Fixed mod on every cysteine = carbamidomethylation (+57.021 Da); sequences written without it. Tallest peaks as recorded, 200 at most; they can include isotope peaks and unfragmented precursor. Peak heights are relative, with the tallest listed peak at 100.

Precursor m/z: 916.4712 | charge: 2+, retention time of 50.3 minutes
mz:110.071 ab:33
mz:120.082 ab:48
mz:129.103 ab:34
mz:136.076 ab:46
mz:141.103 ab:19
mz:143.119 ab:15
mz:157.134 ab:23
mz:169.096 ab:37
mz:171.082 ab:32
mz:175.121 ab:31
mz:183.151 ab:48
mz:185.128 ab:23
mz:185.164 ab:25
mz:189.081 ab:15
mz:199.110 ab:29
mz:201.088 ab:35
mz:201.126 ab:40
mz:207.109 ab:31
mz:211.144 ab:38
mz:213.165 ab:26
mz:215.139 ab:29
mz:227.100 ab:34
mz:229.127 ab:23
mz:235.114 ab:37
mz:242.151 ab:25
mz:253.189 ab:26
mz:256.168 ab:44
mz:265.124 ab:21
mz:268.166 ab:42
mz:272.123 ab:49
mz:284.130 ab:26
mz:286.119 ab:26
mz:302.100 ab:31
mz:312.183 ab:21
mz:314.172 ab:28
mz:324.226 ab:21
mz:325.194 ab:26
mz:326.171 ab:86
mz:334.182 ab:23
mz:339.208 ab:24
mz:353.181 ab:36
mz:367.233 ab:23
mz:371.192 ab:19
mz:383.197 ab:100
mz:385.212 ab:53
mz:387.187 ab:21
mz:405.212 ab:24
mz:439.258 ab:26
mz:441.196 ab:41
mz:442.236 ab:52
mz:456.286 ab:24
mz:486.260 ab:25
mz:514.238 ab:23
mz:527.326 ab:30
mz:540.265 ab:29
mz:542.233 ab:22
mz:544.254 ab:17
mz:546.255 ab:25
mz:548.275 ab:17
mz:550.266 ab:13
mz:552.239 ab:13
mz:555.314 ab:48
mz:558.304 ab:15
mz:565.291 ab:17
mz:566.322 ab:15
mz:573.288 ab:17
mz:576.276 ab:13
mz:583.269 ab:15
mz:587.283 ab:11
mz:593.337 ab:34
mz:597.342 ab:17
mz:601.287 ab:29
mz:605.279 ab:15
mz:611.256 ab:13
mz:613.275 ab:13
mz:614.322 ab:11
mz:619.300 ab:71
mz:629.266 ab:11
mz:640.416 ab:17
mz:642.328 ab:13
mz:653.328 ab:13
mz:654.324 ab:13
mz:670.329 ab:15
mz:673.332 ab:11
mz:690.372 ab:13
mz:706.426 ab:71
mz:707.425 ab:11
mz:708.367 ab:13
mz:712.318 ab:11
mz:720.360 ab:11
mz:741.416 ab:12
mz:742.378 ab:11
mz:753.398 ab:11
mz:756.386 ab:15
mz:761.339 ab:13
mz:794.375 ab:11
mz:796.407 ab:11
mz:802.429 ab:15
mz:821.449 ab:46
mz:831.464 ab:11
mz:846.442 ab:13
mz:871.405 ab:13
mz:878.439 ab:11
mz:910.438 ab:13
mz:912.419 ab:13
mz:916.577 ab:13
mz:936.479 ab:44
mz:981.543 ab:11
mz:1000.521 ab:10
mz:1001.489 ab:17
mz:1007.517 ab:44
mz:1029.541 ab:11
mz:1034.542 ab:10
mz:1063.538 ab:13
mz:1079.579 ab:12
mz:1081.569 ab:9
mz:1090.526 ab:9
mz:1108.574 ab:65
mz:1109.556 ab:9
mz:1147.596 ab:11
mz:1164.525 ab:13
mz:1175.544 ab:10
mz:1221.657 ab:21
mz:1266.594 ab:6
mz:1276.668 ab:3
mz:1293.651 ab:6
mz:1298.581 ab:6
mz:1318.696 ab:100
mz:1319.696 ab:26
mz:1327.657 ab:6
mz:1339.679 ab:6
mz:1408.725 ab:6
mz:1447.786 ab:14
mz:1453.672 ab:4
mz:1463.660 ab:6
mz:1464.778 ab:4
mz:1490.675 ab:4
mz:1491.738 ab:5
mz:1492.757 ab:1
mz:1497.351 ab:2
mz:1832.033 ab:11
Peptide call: LVGDEPLTADDLSAFLR [very high, 99%]
Monoisotopic mass: 1830.9363 Da
Precursor error: -4.6 ppm
Explained intensity: 22%
Backbone bonds with an ion: 10 of 16
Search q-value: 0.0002
Stretches of unproven order: L1-D4, S13-L16
Assignments: y(12)+ 1318.696; y(6)+ 706.426; y(10)+ 1108.574; b(4)+ 385.212; internal-VGD 272.123; imm(F) 120.082; y(7)+ 821.449; y(8)+ 936.479; y(9)+ 1007.517; y(5)+ 593.337; y(1)+ 175.121; internal-GDE 302.100; y(12)+ 13C 1319.696; a(2)+ 185.164; internal-DLSA 387.187; y(11)+ 1221.657; y(6)+ 13C 707.425

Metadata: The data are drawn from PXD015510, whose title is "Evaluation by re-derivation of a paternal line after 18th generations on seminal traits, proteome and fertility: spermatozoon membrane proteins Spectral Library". The sample is from Oryctolagus cuniculus cuniculus. Experimental condition: strain: paternal line R; material: spermatozoa. Digestion: trypsin. Recorded on TripleTOF 5600.